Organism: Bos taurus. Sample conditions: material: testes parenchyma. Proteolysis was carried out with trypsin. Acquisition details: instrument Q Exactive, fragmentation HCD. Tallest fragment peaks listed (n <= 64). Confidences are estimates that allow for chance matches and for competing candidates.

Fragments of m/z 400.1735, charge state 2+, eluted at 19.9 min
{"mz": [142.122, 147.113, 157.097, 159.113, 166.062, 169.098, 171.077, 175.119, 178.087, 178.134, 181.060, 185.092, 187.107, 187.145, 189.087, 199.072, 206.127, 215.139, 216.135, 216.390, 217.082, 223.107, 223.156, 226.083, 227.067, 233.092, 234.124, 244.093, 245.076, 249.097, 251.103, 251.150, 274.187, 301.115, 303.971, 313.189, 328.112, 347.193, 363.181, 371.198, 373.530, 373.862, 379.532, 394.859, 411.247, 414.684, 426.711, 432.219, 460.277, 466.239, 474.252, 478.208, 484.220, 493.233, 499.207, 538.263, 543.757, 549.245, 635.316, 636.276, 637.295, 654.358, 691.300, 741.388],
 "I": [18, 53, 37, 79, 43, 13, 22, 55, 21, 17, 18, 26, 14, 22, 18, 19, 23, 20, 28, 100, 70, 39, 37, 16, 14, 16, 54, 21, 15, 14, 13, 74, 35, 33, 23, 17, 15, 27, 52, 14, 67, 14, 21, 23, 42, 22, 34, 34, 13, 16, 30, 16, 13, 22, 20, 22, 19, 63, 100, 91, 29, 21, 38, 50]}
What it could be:
  YSADGMR, 0.99
Elemental formula: C32H50N10O12S | Theoretical neutral mass: 798.3330 Da | Explained intensity: 17% | Cleavages seen: 5 of 6 | From protein: Leucine--tRNA ligase, cytoplasmic (LARS1, A0A3S5ZPT9) | Protein's organism: Bos taurus | Neutral mass: 798.332 Da | Order not shown by the fragments: G5-M6
What each peak is: 175.119 [y1], 223.107 [a2], 233.092 [b2-H2O], 251.103 [b2], 363.181 [y3], 478.208 [y4], 549.245 [y5], 636.276 [y6]
Probable co-eluting peptide: ITDESGHLAEK [z=3] - 147.113 [y1], 215.139 [b2], 347.193 [y3], 460.277 [y4], 654.358 [y6], 741.388 [y7]